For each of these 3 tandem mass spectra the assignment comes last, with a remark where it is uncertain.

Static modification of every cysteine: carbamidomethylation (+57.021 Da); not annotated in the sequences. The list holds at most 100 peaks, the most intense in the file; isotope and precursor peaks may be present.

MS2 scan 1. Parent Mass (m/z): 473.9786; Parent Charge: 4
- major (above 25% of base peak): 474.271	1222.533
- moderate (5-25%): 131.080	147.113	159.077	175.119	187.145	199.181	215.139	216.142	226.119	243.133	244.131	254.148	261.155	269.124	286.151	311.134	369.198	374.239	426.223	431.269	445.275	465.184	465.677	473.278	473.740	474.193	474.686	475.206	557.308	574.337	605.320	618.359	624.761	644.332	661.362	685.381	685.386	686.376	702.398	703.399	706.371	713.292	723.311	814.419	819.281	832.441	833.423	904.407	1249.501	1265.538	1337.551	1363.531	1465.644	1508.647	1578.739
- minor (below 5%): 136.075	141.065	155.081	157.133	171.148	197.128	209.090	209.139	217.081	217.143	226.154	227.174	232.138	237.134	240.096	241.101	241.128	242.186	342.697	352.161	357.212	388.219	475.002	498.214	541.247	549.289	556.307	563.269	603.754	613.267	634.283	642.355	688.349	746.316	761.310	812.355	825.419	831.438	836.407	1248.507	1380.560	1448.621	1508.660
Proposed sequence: GTLIKDPCNK[+43.0058]CHGHGR (confidence 0.45); else GTLIK[+43.0058]DPCNKCHGHGR (confidence 0.40)
Identified fragments under the best match:
175.119: y1
232.138: y2
369.198: y3
426.223: y4
723.311: y6
1265.538: y10
1380.560: y11
1508.660: y12
541.247: y13+++
159.077: b2
1248.507: y10-NH3
624.761: y10-NH3++
1363.531: y11-NH3
746.316: y12-NH3++
141.065: b2-H2O
254.148: b3-H2O
131.080: a2

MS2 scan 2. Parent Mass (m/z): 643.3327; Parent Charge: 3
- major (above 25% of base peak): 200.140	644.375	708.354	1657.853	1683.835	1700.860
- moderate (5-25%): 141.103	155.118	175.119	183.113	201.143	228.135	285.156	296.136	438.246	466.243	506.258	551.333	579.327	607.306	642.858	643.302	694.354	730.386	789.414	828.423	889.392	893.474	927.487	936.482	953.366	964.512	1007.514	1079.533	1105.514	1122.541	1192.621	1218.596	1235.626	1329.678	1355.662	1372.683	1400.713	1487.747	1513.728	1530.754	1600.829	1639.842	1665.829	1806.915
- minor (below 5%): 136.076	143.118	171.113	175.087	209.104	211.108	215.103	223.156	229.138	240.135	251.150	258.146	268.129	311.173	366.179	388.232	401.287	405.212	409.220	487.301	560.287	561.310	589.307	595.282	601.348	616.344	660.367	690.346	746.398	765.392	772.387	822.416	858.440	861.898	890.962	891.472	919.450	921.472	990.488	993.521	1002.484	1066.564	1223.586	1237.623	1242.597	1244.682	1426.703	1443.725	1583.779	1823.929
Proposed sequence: NIGISAHIDAGK[+43.0058]TTTTER (confidence 0.90)
Identified fragments:
175.119: y1
405.212: y3
506.258: y4
607.306: y5
708.354: y6
936.482: y8
1007.514: y9
1122.541: y10
1235.626: y11
1372.683: y12
1443.725: y13
1530.754: y14
822.416: y15++
1700.860: y16
228.135: b2
285.156: b3
921.472: b9
690.346: y6-H2O
919.450: y8-NH3
990.488: y9-NH3
1105.514: y10-NH3
1218.596: y11-NH3
1355.662: y12-NH3
1426.703: y13-NH3
1513.728: y14-NH3
1683.835: y16-NH3
211.108: b2-NH3
268.129: b3-NH3
200.140: a2
893.474: a9
143.118: int. IG-CO
171.113: int. IG
209.104: int. AH
223.156: int. HI-CO
240.135: int. GIS-H2O
251.150: int. HI
258.146: int. GIS
296.136: int. SAH
366.179: int. HID
409.220: int. ISAH
201.143: a2 isotope
229.138: b2 isotope

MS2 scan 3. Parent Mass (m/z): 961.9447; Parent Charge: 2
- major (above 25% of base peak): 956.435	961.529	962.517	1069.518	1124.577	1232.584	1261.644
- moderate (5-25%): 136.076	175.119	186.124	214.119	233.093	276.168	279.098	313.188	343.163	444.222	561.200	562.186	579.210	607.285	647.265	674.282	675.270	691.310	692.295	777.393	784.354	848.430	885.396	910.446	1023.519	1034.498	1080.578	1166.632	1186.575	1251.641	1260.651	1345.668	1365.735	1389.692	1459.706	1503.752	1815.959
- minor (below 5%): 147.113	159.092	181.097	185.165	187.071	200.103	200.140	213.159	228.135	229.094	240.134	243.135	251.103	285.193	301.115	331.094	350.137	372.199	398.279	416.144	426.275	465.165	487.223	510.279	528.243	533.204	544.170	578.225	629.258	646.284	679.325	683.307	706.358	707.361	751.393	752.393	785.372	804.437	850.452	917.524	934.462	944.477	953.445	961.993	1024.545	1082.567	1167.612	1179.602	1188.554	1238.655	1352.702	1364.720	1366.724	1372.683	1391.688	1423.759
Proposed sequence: YDANNIYLATTYS[+27.9949]ETR (confidence 0.75); else YDANNIYLATT[+27.9949]YSETR (confidence 0.05)
Identified fragments under the best match:
175.119: y1
276.168: y2
683.307: y5
784.354: y6
885.396: y7
956.435: y8
1069.518: y9
1232.584: y10
1345.668: y11
1459.706: y12
279.098: b2
350.137: b3
578.225: b5
691.310: b6
561.200: b5-NH3
674.282: b6-NH3
251.103: a2
953.445: precursor-NH3++
301.115: int. DAN
136.076: Y immonium

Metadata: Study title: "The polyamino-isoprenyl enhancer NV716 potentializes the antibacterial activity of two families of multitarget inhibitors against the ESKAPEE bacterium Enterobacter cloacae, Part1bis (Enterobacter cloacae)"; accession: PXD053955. The sample originates from Enterobacter cloacae. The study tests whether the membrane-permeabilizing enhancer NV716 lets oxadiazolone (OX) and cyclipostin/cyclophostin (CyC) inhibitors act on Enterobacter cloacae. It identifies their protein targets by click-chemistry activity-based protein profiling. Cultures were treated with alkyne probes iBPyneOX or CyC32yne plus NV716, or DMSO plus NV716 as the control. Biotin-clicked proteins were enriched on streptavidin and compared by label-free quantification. Protein cleavage by trypsin. Measurements were performed with Q Exactive Plus as the instrument. Peaks come from MaxQuant's processed lists, in which most multiply charged fragments are given as 1+.